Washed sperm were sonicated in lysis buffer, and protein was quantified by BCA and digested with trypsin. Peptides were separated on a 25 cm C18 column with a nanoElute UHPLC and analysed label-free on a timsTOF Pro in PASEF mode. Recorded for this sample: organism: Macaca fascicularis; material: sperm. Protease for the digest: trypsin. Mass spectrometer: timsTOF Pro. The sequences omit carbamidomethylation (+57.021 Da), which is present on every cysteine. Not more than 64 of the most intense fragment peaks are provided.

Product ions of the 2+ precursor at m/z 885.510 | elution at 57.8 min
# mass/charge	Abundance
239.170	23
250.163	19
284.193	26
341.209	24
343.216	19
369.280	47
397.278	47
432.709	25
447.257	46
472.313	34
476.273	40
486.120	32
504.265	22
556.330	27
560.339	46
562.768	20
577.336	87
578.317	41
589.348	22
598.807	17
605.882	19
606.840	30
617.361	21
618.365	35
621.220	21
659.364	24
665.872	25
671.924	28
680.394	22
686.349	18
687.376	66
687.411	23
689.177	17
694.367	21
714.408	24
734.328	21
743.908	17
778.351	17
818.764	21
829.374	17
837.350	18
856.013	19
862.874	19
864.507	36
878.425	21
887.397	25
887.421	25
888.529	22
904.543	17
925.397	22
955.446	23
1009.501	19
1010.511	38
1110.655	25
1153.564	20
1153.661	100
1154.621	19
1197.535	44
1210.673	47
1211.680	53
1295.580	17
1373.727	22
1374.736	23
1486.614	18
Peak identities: -
Suggested sequence: not identified